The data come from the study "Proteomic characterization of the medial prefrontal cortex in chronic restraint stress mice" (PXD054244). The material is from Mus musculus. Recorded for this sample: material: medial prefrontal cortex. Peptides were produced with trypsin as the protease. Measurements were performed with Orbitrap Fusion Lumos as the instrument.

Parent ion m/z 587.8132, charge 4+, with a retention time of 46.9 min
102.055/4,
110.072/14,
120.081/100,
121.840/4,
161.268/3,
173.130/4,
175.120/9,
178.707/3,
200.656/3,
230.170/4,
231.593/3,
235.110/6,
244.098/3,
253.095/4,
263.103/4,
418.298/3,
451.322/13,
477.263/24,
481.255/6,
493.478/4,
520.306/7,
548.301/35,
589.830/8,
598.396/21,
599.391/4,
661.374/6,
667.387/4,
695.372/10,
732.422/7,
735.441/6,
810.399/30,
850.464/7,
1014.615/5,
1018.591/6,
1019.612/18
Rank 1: [TMTpro]-GDAFDFNVSLQDHFK[TMTpro] (secure)
Molecular formula: C95[13C]14H160N22[15N]4O31; Precursor mass error: +6.1 ppm; Intensity explained: 75%; Cleavages seen: 9 of 14; Protein's organism: Mus musculus; Neutral mass: 2347.224 Da; Residues whose order the peaks leave open: G1-D2, F6-V8, S9-Q11
Matched peaks: 110.072 -> H immonium, 120.081 -> F immonium, 235.110 -> int. FD-CO, 253.095 -> int. DH, 263.103 -> int. FD, 451.322 -> y1, 477.263 -> b2, 481.255 -> y5-NH3^2, 520.306 -> a3, 548.301 -> b3, 589.830 -> y7^2, 598.396 -> y2, 695.372 -> b4, 735.441 -> y3, 810.399 -> b5, 850.464 -> y4